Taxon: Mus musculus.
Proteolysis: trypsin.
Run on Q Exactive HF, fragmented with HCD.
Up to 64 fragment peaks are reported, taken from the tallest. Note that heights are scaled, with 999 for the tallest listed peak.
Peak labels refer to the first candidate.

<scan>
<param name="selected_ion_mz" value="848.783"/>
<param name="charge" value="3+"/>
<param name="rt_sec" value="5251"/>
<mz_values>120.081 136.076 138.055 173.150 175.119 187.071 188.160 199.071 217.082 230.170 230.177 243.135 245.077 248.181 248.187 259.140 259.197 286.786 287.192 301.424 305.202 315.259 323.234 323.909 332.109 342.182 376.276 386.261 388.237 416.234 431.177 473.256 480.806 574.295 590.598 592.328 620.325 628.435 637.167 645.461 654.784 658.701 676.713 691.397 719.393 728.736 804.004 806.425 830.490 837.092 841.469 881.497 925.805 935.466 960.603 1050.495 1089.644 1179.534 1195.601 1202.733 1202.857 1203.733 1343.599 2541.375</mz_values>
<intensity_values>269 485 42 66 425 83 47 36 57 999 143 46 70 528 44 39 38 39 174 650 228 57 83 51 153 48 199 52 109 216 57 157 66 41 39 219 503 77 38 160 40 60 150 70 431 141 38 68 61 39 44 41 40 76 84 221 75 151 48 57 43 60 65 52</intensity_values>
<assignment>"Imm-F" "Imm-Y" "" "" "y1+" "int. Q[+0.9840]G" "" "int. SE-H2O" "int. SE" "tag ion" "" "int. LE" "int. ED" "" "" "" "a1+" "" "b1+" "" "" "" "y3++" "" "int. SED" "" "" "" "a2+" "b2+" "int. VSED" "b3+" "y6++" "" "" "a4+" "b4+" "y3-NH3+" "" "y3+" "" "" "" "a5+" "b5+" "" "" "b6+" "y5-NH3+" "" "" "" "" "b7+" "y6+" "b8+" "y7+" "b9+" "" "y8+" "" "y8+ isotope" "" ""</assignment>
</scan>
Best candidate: [+229.1629]-GQ[+0.9840]GFVSEDEYLEISDIK[+229.1629]R
Conf.: 99%
Other candidates: none close
Modified residues: a TMT 6/10/11-plex tag on the N-terminus, deamidation on Q2 and a TMT 6/10/11-plex tag on K17 | Formula: C107[13C]8H180N24[15N]2O38 | Monoisotopic mass: 2543.3161 Da | Share of listed intensity explained: 65% | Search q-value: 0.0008 | From protein: Opioid binding protein/cell adhesion molecule-like (Opcml, G5E8G3) | Protein positions: 177-194 | Organism: Mus musculus